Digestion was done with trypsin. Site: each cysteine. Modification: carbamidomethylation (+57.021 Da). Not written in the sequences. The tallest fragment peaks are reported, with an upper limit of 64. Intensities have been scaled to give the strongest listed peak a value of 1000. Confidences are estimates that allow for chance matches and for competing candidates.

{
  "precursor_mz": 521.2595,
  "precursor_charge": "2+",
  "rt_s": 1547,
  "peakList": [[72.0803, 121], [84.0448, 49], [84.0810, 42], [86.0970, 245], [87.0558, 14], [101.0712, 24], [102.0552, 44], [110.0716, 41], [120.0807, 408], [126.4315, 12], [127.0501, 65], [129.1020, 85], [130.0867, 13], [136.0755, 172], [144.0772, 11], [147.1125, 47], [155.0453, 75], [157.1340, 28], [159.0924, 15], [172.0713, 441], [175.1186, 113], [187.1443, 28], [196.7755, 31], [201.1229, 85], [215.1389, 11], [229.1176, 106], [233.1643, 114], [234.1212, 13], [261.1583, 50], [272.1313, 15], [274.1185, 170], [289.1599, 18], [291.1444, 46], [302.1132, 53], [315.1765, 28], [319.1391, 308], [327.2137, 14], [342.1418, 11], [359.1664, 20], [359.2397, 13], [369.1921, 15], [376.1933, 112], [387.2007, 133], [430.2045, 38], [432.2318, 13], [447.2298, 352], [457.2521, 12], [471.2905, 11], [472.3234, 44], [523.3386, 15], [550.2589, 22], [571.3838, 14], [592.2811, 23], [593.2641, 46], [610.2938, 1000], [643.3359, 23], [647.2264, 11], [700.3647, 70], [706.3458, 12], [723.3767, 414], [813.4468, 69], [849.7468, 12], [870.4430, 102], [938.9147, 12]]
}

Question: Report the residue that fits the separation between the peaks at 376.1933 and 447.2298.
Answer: gap=71.0365; residue=alanine (A); residue mass=71.0371

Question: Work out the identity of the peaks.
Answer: 86.0970 imm(L/I), 87.0558 imm(N), 120.0807 imm(F), 136.0755 imm(Y), 144.0772 a(2), 155.0453 b(2)-NH3, 172.0713 b(2), 175.1186 y(1), 233.1643 internal FL-CO, 261.1583 internal FL, 272.1313 y(2)-NH3, 289.1599 y(2), 291.1444 a(3), 302.1132 b(3)-NH3, 319.1391 b(3), 359.1664 y(3)-NH3, 376.1933 y(3), 430.2045 y(4)-NH3, 447.2298 y(4), 592.2811 y(5)-H2O, 593.2641 y(5)-NH3, 610.2938 y(5), 706.3458 y(6)-NH3, 723.3767 y(6), 870.4430 y(7)

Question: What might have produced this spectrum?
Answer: GNFLYASNR
Confidence: 0.99

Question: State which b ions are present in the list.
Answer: b2 and b3.

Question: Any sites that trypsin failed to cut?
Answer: No.